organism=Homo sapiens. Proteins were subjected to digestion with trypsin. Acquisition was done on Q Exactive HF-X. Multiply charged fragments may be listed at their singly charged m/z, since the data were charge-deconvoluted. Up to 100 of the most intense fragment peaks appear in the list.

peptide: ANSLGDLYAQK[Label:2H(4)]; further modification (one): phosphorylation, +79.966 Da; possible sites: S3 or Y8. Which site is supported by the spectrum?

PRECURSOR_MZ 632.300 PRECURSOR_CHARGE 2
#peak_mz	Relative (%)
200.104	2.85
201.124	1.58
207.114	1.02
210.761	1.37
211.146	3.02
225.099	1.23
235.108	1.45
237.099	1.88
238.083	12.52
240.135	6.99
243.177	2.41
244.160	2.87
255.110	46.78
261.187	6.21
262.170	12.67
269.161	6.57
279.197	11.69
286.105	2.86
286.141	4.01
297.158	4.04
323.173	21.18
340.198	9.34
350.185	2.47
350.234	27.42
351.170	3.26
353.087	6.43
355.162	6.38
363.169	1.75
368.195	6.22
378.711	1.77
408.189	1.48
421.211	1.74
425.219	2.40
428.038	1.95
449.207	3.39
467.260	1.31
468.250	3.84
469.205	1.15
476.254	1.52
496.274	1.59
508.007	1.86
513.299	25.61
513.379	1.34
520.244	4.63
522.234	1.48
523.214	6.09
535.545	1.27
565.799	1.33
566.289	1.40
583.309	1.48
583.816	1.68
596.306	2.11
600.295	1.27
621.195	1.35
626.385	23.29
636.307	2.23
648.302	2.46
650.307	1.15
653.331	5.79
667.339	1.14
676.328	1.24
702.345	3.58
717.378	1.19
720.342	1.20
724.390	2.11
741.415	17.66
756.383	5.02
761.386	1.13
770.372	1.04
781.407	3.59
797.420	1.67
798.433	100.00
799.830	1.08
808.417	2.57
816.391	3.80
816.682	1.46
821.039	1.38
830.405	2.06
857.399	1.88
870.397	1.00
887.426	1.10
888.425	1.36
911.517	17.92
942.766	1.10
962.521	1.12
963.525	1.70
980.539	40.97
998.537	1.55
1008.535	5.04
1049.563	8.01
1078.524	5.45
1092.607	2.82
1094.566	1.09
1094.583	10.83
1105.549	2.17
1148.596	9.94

The answer is S3, corresponding to ANS[Phospho]LGDLYAQK[Label:2H(4)]. When tested against y4 at 513.299, y5 at 626.385 and y7 at 798.433, the placement at S3 holds and the placement at Y8 does not.

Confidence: very strong
Fragment matches:
mz,ion
279.197,y2
350.234,y3
513.299,y4
626.385,y5
741.415,y6
798.433,y7
911.517,y8
1078.524,y9
353.087,b3
261.187,y2-H2O
262.170,y2-NH3
496.274,y4-NH3
724.390,y6-NH3
781.407,y7-NH3
980.539,y9-H3PO4
1094.583,y10-H3PO4
255.110,b3-H3PO4
368.195,b4-H3PO4
425.219,b5-H3PO4
621.195,b6-NH3
653.331,b7-H3PO4
816.391,b8-H3PO4
887.426,b9-H3PO4
583.309,precursor-H3PO4^2
200.104,internal-AQ
207.114,internal-YA-CO
235.108,internal-YA
286.141,internal-LGD
363.169,internal-YAQ
449.207,internal-GDLY
476.254,internal-LYAQ
583.816,precursor-H3PO4^2 M+1